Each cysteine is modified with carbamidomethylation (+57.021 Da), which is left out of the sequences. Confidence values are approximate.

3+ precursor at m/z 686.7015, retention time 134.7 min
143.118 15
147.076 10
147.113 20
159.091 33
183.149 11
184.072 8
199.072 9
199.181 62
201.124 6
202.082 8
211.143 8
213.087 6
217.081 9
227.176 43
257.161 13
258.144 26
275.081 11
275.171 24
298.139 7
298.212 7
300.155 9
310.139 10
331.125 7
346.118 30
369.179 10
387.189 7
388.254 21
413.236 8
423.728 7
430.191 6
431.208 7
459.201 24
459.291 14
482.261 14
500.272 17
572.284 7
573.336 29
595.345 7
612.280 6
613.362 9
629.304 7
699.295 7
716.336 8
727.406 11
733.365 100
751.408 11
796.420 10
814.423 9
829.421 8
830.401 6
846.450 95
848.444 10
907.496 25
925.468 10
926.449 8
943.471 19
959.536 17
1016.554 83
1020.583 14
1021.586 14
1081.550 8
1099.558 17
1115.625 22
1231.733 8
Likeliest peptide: ILADSINSEVGILCNALQK (0.99)
Mods: only the fixed ones | Elemental formula: C88H152N24O30S | Precursor mass error: -0.0 ppm | Explained intensity: 79% | Backbone bonds with an ion: 17 of 18 | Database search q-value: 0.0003 | From protein: Phenylalanine-4-hydroxylase (Pah, P04176) | Taxon: Rattus norvegicus | Observed mass: 2057.083 Da
Fragment ions:
143.118 15 ?
147.076 10 ?
147.113 20 y1
159.091 33 ?
183.149 11 ?
184.072 8 int NS-H2O
199.072 9 int SE-H2O
199.181 62 a2
201.124 6 int SI
202.082 8 int NS
211.143 8 ?
213.087 6 ?
217.081 9 int SE
227.176 43 b2
257.161 13 y2-H2O
258.144 26 y2-NH3
275.081 11 int CN
275.171 24 y2
298.139 7 ?
298.212 7 b3
300.155 9 int LAD
310.139 10 ?
331.125 7 int NSE
346.118 30 int CNA
369.179 10 ?
387.189 7 int LADS
388.254 21 y3
413.236 8 b4
423.728 7 y7++
430.191 6 int DSIN
431.208 7 ?
459.201 24 int LCNA
459.291 14 y4
482.261 14 b5-H2O
500.272 17 b5
572.284 7 ?
573.336 29 y5
595.345 7 b6-H2O
612.280 6 ?
613.362 9 b6
629.304 7 ?
699.295 7 ?
716.336 8 y6-NH3
727.406 11 b7
733.365 100 y6
751.408 11 ?
796.420 10 b8-H2O
814.423 9 b8
829.421 8 y7-NH3
830.401 6 ?
846.450 95 y7
848.444 10 ?
907.496 25 ?
925.468 10 b9-H2O
926.449 8 b9-NH3
943.471 19 b9
959.536 17 y8
1016.554 83 y9
1020.583 14 ?
1021.586 14 ?
1081.550 8 b11-H2O
1099.558 17 b11
1115.625 22 y10
1231.733 8 ?

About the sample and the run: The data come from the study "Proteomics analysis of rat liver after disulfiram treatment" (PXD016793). Source species: Rattus norvegicus. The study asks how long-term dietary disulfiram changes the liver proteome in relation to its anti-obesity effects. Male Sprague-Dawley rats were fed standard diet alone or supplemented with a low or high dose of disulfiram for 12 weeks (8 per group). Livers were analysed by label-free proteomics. Experimental condition: strain: Sprague-Dawley; material: liver; treatment: disulfiram; dose: 100 mg/kg body weight; medium: standard diet; time: 12 weeks. Enzymatic digestion was performed using trypsin. Data were collected with HCD fragmentation on Q Exactive.